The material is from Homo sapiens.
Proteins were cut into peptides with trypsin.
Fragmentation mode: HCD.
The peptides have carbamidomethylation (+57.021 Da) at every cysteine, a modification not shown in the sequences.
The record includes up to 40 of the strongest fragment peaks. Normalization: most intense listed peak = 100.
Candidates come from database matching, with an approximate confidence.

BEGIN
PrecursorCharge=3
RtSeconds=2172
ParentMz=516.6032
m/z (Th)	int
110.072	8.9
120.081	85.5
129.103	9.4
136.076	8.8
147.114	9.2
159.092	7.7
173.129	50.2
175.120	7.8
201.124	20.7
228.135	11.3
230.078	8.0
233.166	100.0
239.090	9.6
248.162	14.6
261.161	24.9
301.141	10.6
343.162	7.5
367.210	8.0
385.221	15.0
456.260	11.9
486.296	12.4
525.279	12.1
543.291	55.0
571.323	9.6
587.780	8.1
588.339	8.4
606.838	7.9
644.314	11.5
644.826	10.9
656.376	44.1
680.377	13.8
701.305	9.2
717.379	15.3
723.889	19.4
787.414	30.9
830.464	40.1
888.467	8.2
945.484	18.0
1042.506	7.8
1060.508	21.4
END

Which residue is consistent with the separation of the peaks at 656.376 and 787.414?
That is a gap of 131.038, so it matches methionine (M) (residue mass 131.040).

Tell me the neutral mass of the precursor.
Neutral mass: 1546.788 Da; formula: (m/z − 1.00728) × 3.

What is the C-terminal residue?
The residue is lysine (K).

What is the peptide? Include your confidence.
  FILNDGTMLSAHTK (confident, 99%)

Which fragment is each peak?
147.114 -> y1, 248.162 -> y2, 385.221 -> y3, 456.260 -> y4, 543.291 -> y5, 656.376 -> y6, 787.414 -> y7, 888.467 -> y8, 945.484 -> y9, 1060.508 -> y10, 587.780 -> y11^2+, 261.161 -> b2, 129.103 -> y1-H2O, 367.210 -> y3-H2O, 525.279 -> y5-H2O, 1042.506 -> y10-H2O, 233.166 -> a2, 173.129 -> LS-CO internal, 201.124 -> LS internal, 228.135 -> LN internal, 230.078 -> ND internal, 343.162 -> LND internal, 110.072 -> Imm-H, 120.081 -> Imm-F